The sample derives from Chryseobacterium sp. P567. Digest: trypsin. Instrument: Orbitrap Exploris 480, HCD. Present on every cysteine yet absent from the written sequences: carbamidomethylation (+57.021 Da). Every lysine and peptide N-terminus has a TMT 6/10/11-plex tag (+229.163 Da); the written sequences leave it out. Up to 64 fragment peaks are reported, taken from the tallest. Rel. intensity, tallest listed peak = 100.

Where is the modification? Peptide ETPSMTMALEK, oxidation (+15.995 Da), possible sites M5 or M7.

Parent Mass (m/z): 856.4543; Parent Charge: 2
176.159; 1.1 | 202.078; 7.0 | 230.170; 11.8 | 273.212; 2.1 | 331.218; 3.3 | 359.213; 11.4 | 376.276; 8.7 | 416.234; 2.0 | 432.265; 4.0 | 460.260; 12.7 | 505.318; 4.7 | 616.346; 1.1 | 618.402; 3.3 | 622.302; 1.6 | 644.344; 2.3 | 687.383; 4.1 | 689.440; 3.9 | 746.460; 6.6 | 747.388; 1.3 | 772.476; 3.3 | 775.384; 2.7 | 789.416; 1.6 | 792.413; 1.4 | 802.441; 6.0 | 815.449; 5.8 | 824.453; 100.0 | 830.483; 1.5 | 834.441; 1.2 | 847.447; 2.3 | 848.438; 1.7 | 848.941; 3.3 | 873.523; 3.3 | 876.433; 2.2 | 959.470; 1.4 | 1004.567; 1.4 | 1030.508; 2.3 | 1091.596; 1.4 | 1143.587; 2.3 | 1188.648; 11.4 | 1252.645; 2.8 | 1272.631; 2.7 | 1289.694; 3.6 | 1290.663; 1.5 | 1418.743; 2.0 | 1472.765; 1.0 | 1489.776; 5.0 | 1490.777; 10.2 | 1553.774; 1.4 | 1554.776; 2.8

On the basis of b5 at 775.384 and b6 at 876.433, the site that fits is M7, not M5. M7 bears the modification, and the peptide is ETPSMTM(+15.99)ALEK.

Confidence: very high, 99%
Peak annotations:
  376.276 y1
  505.318 y2
  618.402 y3
  689.440 y4
  1252.645 y9
  359.213 b1
  460.260 b2
  644.344 b4
  775.384 b5
  876.433 b6
  772.476 y5-CH4SO
  873.523 y6-CH4SO
  1004.567 y7-CH4SO
  1091.596 y8-CH4SO
  1188.648 y9-CH4SO
  1289.694 y10-CH4SO
  959.470 b7-CH4SO
  1030.508 b8-CH4SO
  1143.587 b9-CH4SO
  1272.631 b10-CH4SO
  331.218 a1
  432.265 a2
  616.346 a4
  747.388 a5
  848.438 a6
  824.453 parent-CH4SO^2+
  847.447 parent-H2O^2+
  230.170 whole tag